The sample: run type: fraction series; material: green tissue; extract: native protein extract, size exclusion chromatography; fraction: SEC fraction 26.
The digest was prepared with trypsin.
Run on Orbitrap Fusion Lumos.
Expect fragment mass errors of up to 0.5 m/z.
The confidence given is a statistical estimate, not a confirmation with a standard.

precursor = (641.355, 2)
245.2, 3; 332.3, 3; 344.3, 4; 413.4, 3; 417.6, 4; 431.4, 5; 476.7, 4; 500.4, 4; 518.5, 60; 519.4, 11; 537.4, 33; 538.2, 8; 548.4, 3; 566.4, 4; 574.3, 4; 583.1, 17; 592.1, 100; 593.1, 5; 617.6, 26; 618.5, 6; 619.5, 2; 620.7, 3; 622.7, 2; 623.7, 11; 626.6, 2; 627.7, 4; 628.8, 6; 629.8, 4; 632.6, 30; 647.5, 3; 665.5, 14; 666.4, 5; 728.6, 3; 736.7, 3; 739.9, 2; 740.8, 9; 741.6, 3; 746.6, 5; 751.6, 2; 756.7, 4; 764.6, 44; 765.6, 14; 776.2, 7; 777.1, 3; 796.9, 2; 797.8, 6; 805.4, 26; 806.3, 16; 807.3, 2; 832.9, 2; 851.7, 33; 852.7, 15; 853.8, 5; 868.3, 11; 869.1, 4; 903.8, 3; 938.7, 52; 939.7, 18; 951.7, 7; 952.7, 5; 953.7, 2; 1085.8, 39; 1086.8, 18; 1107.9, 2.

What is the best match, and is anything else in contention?
VPFSSFVPVFR
Assignment confidence: 0.99

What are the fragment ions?
- 344.3: b(3)
- 413.4: b(4)-H2O
- 431.4: b(4)
- 518.5: y(4) or b(5)
- 583.1: y(10)-H2O 2+
- 592.1: y(10) 2+
- 617.6: y(5)
- 618.5: y(5) iso1
- 632.6: parent-H2O 2+
- 647.5: b(6)-H2O
- 665.5: b(6)
- 666.4: b(6) iso1
- 764.6: y(6)
- 765.6: y(6) iso1
- 851.7: y(7)
- 852.7: y(7) iso1
- 938.7: y(8)
- 939.7: y(8) iso1
- 1085.8: y(9)
- 1086.8: y(9) iso1
- 1107.9: b(10)

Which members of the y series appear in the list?
y5, y6, y7, y8, y9 and y10.

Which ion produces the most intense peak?
Peak m/z 592.1 -> y(10) 2+: the last 10 residues (PFSSFVPVFR), charge 2+.